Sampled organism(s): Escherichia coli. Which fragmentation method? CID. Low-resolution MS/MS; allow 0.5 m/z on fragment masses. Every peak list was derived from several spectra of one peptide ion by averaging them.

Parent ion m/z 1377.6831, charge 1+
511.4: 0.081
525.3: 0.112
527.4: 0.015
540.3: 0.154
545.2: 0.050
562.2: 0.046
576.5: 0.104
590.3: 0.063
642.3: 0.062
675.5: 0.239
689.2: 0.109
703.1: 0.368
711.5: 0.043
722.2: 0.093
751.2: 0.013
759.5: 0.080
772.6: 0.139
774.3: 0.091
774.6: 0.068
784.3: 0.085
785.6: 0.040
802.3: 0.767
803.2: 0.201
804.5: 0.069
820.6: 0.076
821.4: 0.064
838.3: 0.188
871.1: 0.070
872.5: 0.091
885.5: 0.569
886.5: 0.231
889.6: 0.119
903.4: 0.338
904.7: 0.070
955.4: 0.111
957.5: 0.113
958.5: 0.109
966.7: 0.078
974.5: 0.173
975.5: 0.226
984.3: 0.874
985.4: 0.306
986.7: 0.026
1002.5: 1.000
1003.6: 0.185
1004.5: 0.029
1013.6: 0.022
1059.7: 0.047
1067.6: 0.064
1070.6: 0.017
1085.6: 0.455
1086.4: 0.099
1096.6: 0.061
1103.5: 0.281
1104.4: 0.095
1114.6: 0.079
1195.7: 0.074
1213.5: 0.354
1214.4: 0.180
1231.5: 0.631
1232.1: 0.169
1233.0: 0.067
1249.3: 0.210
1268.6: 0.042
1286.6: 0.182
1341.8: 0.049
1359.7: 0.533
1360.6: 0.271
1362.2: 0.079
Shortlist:
1) IC(cam)EHYVTVTQK (99%)
From protein: 2-dehydro-3-deoxyphosphooctonate aldolase (kdsA, P0A715) | Location: 37-47 | Species: Escherichia coli
Assigned peaks:
b4 540.3
y5 576.5
y6 675.5
b5 703.1
a6 774.3
b6-H2O 784.3
b6 802.3
b6 13C 803.2
y7 838.3
b7-H2O 885.5
b7-H2O 13C 886.5
b7 903.4
y8-H2O 957.5
a8 974.5
y8 975.5
b8-H2O 984.3
b8-H2O 13C 985.4
b8 1002.5
b8 13C 1003.6
b9-H2O 1085.6
b9-H2O 13C 1086.4
b9 1103.5
b9 13C 1104.4
b10-H2O 1213.5
b10-H2O 13C 1214.4
b10 1231.5
parent-H2O 1359.7